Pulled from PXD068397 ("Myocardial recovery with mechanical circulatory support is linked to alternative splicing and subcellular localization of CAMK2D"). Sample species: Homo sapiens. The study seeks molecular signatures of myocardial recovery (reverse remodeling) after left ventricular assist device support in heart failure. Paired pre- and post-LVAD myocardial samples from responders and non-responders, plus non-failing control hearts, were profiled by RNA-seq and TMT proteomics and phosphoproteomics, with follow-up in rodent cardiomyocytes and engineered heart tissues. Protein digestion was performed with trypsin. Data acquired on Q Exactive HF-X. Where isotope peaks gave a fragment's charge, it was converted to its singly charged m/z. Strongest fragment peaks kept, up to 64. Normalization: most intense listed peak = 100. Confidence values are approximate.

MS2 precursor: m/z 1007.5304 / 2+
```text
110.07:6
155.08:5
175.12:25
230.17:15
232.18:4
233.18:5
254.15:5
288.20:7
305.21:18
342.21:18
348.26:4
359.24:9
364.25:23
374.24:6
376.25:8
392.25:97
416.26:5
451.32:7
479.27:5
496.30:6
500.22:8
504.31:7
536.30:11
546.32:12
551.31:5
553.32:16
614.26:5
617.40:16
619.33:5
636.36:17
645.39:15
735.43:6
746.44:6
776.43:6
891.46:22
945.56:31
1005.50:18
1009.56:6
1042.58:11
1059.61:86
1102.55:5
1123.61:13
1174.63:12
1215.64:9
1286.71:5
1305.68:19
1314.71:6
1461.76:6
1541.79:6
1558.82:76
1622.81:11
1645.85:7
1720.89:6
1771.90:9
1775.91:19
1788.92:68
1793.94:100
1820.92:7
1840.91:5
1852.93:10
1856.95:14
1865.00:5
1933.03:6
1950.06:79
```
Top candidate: (tmtpro)-SPGVMDNPLVM(ox)HQLR
Match probability: 99%
Modifications: a TMTpro tag on the N-terminus and oxidation on M11 | Calculated monoisotopic mass: 2013.0460 Da | Species: Homo sapiens | Observed mass: 2013.046 Da
What each peak is:
y(1) 175.12
y(2) 288.20
y(3) 416.26
y(4) 553.32
y(8) 1009.56
y(9) 1123.61
y(14) 1622.81
b(1) 392.25
b(3) 546.32
b(4) 645.39
b(5) 776.43
b(6) 891.46
b(7) 1005.50
b(8) 1102.55
b(9) 1215.64
b(10) 1314.71
y(4)-NH3 536.30
y(5)-CH4SO 636.36
y(6)-CH4SO 735.43
y(8)-CH4SO 945.56
y(9)-CH4SO 1059.61
y(10)-CH4SO 1174.63
y(11)-CH4SO 1305.68
y(13)-CH4SO 1461.76
y(14)-CH4SO 1558.82
a(1) 364.25
a(4) 617.40
a(10) 1286.71
int PGV 254.15
int PGVMD 500.22
int PGVMDN 614.26
Imm-H 110.07
whole tag 305.21